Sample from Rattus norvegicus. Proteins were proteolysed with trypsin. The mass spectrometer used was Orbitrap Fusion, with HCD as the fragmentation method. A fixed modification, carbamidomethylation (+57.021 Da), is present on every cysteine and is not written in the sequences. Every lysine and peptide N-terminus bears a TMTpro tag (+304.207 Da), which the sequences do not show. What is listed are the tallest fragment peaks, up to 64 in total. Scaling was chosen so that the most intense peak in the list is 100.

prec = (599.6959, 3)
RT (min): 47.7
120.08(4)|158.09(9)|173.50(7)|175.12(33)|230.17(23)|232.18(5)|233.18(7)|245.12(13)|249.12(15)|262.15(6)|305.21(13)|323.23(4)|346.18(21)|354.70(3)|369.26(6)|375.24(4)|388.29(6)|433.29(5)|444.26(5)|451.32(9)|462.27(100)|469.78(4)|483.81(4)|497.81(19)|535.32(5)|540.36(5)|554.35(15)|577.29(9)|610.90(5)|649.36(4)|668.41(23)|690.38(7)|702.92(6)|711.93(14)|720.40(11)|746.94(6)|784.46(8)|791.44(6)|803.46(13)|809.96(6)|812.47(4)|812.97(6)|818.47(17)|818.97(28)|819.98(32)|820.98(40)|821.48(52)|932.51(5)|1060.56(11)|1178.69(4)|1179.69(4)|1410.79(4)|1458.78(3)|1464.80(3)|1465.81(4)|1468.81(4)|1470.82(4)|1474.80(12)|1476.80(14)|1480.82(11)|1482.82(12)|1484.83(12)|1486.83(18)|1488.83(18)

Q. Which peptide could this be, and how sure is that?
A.
1. KQELIDSISR - high

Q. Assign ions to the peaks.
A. 158.09: y_1-NH3, 175.12: y_1, 245.12: y_2-NH3, 262.15: y_2, 305.21: tag ion, 369.26: b_1^2+, 375.24: y_3, 433.29: b_2^2+, 444.26: y_4-H2O, 462.27: y_4, 497.81: b_3^2+, 554.35: b_4^2+, 577.29: y_5, 610.90: b_5^2+, 668.41: b_6^2+, 690.38: y_6, 702.92: b_7-H2O^2+, 711.93: b_7^2+, 803.46: y_7, 932.51: y_8, 1060.56: y_9